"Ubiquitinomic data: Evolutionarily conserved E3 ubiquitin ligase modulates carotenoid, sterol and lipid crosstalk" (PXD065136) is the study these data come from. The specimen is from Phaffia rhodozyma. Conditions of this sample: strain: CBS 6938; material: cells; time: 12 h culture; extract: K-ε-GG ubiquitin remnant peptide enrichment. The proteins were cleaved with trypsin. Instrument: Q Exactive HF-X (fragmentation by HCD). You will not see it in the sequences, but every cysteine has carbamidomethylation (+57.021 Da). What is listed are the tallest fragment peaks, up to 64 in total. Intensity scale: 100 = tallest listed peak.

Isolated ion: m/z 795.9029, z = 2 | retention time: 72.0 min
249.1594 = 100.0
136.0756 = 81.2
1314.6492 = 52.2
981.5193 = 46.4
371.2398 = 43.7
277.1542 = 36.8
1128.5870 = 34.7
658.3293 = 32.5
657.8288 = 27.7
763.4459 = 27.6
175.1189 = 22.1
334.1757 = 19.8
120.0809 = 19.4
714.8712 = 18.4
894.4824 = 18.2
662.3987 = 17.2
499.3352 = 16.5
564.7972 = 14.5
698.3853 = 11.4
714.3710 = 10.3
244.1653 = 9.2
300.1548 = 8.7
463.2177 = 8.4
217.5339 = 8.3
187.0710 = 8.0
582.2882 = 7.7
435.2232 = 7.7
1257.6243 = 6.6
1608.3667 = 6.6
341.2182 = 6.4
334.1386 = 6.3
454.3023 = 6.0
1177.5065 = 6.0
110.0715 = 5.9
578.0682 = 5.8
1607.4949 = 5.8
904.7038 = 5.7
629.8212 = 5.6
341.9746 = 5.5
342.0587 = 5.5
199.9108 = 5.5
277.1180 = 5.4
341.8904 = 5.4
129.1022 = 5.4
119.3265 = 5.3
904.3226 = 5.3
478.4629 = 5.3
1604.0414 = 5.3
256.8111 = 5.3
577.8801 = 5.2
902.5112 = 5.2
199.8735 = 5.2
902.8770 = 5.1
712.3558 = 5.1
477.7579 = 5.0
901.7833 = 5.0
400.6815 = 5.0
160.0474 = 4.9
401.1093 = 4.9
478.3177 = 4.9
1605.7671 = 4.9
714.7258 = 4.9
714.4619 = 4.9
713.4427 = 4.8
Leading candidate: YLGEFSMTYKPVR
Certainty: confident
PTMs: none
Explained intensity: 74%
Backbone bonds with an ion: 11 of 12
Source protein: 40s ribosomal protein s15 (A0A0F7SH42)
Position in protein: 141-153
Measured neutral mass: 1589.791 Da
Peptide ends: one end was not made by the enzyme
Residues whose order the peaks leave open: P11-V12
Ion assignments: 120.08: imm. F; 136.08: imm. Y; 175.12: y1; 187.07: internal-GE; 249.16: a2; 277.12: internal-EF; 277.15: b2; 300.15: internal-LGE; 334.14: internal-GEF; 334.18: b3; 371.24: y3; 435.22: a4; 463.22: b4; 499.34: y4; 564.80: y9++; 657.83: y11++; 658.33: y11++ isotope; 662.40: y5; 714.37: y12++; 763.45: y6; 894.48: y7; 981.52: y8; 1128.59: y9; 1257.62: y10; 1314.65: y11